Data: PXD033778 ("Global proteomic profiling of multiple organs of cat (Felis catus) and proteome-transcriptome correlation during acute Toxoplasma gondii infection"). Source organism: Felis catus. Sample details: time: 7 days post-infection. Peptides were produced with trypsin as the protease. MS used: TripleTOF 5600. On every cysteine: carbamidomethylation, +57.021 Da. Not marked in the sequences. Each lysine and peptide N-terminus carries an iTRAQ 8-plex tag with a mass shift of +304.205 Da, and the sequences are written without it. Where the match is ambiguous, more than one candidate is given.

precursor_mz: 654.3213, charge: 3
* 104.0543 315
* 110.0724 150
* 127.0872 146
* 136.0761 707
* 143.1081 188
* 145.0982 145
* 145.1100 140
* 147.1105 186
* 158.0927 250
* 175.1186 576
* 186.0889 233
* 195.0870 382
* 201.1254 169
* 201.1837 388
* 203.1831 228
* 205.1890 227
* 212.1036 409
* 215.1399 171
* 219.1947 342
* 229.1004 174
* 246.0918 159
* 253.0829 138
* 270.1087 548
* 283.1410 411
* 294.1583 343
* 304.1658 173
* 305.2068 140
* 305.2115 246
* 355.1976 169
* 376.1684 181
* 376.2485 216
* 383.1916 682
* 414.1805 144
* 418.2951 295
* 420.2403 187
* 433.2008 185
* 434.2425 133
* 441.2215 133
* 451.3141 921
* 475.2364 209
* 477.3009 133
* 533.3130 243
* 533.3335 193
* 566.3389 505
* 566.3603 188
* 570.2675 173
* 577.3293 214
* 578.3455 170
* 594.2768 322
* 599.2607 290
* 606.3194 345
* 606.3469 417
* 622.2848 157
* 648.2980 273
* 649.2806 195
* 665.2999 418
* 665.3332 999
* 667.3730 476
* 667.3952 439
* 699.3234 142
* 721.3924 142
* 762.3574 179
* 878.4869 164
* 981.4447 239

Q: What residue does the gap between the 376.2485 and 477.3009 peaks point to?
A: The step is 101.0524; threonine (T) has residue mass 101.0477 and matches it.

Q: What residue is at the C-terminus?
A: R = arginine.

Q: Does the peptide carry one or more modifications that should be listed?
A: No, nothing to report.

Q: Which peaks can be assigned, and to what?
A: 175.12 [y1], 304.17 [y2], 433.20 [y3], 649.28 [y5], 762.36 [y6], 376.25 [b1], 477.30 [b2], 606.35 [b3], 158.09 [y1-NH3], 578.35 [a3], 136.08 [imm(Y)], 305.21 [whole tag]

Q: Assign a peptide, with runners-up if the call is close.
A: ATEPFAYDITDEER (high)

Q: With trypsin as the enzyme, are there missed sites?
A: No.